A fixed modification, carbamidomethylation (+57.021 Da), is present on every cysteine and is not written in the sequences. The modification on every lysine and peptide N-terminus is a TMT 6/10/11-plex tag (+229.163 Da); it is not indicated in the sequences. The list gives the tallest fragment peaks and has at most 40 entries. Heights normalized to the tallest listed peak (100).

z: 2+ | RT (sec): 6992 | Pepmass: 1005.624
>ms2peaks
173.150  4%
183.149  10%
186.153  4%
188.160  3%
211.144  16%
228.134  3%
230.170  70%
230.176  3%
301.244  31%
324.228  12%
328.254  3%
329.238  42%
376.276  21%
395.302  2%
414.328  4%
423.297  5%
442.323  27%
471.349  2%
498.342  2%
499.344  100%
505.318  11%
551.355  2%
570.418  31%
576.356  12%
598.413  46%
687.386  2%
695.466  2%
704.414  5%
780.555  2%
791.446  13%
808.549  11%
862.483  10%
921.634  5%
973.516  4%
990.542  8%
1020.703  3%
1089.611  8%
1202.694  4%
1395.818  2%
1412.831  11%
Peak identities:
y1 376.276
y2 505.318
y3 576.356
y4 704.414
y5 791.446
y6 862.483
y7 990.542
y8 1089.611
y9 1202.694
y11 1412.831
b1 329.238
b2 442.323
b3 499.344
b4 598.413
b5 695.466
b6 808.549
b7 921.634
b8 1020.703
y4-NH3 687.386
y7-NH3 973.516
a1 301.244
a2 414.328
a3 471.349
a4 570.418
a6 780.555
int PI-CO 183.149
int PI 211.144
int VQ 228.134
int PII 324.228
int VPII 423.297
int PIIVQ 551.355
intact tag 230.170
Interpretation: VLGVPIIVQASQAEK
Assignment confidence: firm
Other candidates: none in contention
Formula: C86[13C]8H162N20[15N]2O25
Theoretical neutral mass: 2009.2291 Da
Backbone bonds with an ion: 14 of 14
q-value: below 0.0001
Source protein: RNA-binding protein 39 (RBM39, Q14498)
Position in protein: 218-232

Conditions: Material from Homo sapiens was analysed. Sample details: run type: fraction series; material: cells; fraction: 7. Peptides were generated by digestion with trypsin. The peptide ions were fragmented by HCD; the mass spectrometer was Q Exactive HF.